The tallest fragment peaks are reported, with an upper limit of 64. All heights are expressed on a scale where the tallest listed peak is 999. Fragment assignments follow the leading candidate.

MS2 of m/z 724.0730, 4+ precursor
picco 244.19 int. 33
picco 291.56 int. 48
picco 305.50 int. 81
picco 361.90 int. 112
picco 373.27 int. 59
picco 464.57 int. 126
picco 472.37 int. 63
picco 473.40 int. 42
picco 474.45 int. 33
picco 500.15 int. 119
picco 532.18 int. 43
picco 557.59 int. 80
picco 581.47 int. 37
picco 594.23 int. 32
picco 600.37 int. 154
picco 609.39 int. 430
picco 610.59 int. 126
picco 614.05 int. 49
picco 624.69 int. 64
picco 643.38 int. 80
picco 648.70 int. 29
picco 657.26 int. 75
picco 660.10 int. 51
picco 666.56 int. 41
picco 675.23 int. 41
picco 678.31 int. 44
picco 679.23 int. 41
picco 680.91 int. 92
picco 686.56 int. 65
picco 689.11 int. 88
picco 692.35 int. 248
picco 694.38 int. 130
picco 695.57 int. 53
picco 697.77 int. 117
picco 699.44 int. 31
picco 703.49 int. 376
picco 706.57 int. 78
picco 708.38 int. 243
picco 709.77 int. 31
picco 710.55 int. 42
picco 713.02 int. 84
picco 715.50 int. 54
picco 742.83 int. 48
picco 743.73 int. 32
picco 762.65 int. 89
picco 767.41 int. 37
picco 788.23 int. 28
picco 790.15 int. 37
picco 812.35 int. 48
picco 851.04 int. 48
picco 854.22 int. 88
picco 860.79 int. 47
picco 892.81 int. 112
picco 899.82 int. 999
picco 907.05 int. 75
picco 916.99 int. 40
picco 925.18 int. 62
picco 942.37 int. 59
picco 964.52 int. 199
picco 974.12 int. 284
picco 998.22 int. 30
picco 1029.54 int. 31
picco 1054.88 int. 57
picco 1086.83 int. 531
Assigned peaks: 767.41 y7, 854.22 y8 +S, 812.35 y15(2+), 892.81 y16(2+) +C(cam), 974.12 y17(2+) +Y, 692.35 y18(3+) +Q, 1086.83 y19(2+) +P, 762.65 y20(3+) +I, 472.37 b2 +(tmt)-NQ, 609.39 b3 +H, 305.50 b3(2+), 361.90 b4(2+) +I, 680.91 b15(3+), 694.38 a4, 610.59 b3 iso1
Candidates:
- (tmt)-NQHIPQYC(cam)GSC(cam)WAHASTSAM(ox)ADR - 0.98
Mods: a TMT 6/10/11-plex tag on the N-terminus, carbamidomethylation on C8, carbamidomethylation on C11 and oxidation on M20
Formula: C117[13C]4H182N37[15N]O39S3
Precursor mass error: -2.2 ppm
Bond coverage: 9 of 22
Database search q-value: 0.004
Source protein: Cathepsin Z (CTSZ, Q9UBR2)
Residues: 82-104
Neutral mass: 2892.263 Da

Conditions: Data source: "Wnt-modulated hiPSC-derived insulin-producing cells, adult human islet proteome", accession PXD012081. Organism: Homo sapiens. The study tests whether modulating Wnt signalling (WNT3A, WNT4, WNT5A, WNT5B, WNT5A plus WNT5B, or the tankyrase inhibitor G007-LK) helps hiPSC-derived stage 7 insulin-producing cells mature toward adult human islets. Cells from three hiPSC lines at stages S6, S7 day 7, S7 day 14 and Wnt-modulated S7 cells, together with pooled adult human islets, were compared by TMT 11-plex global proteomics. Each LC-MS run is one basic-pH fraction of a multiplexed pool, so each run holds all conditions. Recorded for this sample: run type: fraction series; material: hiPSC-derived pancreatic endocrine cells and adult pancreatic islets (mixed in TMT pool); extract: basic pH reversed-phase peptide fraction. Enzyme used for proteolysis: trypsin. MS instrument: Orbitrap Fusion | fragmentation: CID. Fragment m/z values are accurate only to about 0.5.